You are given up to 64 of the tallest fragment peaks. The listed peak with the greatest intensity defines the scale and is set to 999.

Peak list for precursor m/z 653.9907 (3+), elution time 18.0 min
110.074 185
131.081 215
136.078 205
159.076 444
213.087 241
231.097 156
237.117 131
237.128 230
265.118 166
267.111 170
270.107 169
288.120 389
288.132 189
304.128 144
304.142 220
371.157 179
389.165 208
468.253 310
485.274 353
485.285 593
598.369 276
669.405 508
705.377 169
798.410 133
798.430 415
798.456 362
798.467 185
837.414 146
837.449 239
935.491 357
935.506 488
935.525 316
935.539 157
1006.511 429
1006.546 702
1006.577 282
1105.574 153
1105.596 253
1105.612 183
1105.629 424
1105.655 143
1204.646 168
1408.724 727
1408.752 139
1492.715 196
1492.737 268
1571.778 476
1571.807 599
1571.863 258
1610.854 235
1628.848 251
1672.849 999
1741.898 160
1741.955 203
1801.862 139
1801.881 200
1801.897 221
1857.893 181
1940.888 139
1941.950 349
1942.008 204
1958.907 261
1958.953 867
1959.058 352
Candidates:
1. TGETYTCVVAHEALPNRV: 0.99
Molecular formula: C84H134N24O28S | Calculated monoisotopic mass: 1958.9520 Da | Explained intensity: 46% | Backbone bonds with an ion: 11 of 17 | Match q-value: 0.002 | Protein match: Immunoglobulin heavy constant mu (IGHM, P01871) | Residues: 407-424 | Organism: Homo sapiens | Precursor neutral mass: 1958.950 Da | Residues whose order the peaks leave open: T1-G2, T6-V8, P15-V18
Ions assigned: 110.07 (imm. H) | 131.08 (a2) | 136.08 (imm. Y) | 159.08 (b2) | 213.09 (internal ET-H2O) | 231.10 (internal ET) | 265.12 (internal TY) | 267.11 (internal HE) | 270.11 (b3-H2O) | 288.12 (b3) | 371.16 (b4-H2O) | 389.17 (b4) | 468.25 (y8^2+) | 485.29 (y4) | 598.37 (y5) | 669.41 (y6) | 798.46 (y7) | 935.51 (y8) | 1006.55 (y9) | 1105.61 (y10) | 1408.72 (y13) | 1571.81 (y14) | 1672.85 (y15) | 1801.90 (y16)

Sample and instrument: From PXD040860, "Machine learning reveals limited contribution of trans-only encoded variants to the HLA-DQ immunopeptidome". Sample origin: Homo sapiens. Digestion protocol: none (no protease). The spectra were recorded on TripleTOF 5600.